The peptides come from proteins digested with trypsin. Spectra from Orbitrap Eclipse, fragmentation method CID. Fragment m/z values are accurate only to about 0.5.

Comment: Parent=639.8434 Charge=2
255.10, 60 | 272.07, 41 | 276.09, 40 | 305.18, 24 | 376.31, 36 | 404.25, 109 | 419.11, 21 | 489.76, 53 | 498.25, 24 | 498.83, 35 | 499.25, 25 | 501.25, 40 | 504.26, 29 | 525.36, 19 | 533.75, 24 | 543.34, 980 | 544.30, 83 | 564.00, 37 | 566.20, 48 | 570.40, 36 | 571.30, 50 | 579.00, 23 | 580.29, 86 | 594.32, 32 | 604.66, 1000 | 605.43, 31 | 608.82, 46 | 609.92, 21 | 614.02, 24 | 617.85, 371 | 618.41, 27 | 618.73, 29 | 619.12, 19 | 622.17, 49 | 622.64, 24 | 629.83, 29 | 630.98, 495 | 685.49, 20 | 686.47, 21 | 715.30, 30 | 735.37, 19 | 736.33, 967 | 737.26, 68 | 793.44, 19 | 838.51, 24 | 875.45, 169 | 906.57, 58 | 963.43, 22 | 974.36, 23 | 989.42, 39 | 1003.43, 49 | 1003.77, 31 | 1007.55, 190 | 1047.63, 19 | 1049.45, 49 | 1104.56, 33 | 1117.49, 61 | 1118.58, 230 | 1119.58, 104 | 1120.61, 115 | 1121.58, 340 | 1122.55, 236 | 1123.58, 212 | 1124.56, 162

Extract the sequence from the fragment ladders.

The precursor, m/z 639.8434 with charge state 2+, has neutral mass 1277.672 Da.

y series, read from the C-terminus, starting from water plus a proton (19.018):
y ion 543.34: +524.32 = an unread stretch
y ion 715.30: +171.96 = possibly A + T, or D + G
y ion 875.45: +160.15 = C(+57.02)
The whole peptide (MH+) lies 403.23 above the last y ion, matching V with the terminal +304.21

b series, read from the N-terminus, starting from a proton (1.007):
b1 404.25: +403.24 = V with the terminal +304.21
b ion 736.33: +332.08 = an unread stretch
b ion 793.44: +57.11 = G
b ion 906.57: +113.13 = L/I
b ion 1007.55: +100.98 = T
b ion 1104.56: +97.01 = P
Remaining mass between the last b ion and MH+ - H2O: 156.11 = R

Sequence with mass gaps: (+304.21)-VC(+57.02){171.96}GLTPR. Mass does not tell L from I, so L stands for either.

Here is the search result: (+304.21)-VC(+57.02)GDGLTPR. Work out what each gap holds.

171.96 Da is GD, whose residues add up to 172.048.
Total: 1277.672 Da calculated, 1277.672 Da from the precursor.

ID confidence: very high
Fragment annotation:
255.10,y(2)-NH3
376.31,a(1)
404.25,b(1)
525.36,y(5)-H2O
543.34,y(5)
544.30,y(5) M+1
630.98,prec-H2O++
715.30,y(7)
736.33,b(4)
737.26,b(4) M+1
793.44,b(5)
875.45,y(8)
906.57,b(6)
1007.55,b(7)
1104.56,b(8)